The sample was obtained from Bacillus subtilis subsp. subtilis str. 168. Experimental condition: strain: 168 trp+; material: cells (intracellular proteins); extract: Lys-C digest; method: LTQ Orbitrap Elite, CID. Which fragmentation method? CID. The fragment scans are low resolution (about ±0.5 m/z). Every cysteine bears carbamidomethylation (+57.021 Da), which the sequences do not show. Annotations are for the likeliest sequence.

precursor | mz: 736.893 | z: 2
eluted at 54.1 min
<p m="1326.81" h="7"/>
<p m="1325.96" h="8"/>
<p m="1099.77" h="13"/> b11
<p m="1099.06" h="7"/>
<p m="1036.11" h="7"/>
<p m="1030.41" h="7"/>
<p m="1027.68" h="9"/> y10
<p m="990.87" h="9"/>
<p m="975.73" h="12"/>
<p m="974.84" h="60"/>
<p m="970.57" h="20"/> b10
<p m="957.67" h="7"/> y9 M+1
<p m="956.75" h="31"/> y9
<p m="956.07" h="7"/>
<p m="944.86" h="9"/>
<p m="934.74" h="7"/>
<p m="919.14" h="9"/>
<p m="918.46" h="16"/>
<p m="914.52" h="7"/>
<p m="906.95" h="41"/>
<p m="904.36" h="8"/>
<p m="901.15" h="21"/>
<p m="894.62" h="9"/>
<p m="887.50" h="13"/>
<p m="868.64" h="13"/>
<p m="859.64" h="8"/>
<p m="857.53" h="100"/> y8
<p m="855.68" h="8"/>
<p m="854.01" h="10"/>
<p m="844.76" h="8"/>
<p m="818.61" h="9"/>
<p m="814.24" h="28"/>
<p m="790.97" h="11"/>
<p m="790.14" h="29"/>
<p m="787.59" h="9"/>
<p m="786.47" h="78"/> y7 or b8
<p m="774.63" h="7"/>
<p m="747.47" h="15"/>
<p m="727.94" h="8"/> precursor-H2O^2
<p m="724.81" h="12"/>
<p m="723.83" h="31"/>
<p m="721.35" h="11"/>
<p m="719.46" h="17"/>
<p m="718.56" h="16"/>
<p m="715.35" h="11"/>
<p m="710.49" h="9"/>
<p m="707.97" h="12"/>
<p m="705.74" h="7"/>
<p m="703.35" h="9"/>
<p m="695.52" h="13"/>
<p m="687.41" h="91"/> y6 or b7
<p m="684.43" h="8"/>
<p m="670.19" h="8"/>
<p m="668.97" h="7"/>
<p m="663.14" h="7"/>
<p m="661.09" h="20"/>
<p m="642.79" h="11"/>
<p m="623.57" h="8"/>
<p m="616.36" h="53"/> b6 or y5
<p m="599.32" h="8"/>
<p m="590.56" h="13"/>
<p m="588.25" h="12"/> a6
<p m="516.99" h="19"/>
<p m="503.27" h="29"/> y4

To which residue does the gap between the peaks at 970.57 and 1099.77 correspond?
The peaks are 129.20 apart, matching glutamate (E) with residue mass 129.04.

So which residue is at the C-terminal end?
K (lysine).

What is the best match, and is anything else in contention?
GMEQAVAVAIENLK - confident

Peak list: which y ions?
y4, y8, y9 and y10.

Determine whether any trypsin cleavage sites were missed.
None present.

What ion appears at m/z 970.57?
The identity of the m/z 970.57 peak is b10: the first 10 residues (GMEQAVAVAI), charge 1+.

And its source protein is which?
Chaperonin GroEL (groEL, P28598), residues 118 to 131; it is shared, with other genes numbering 1.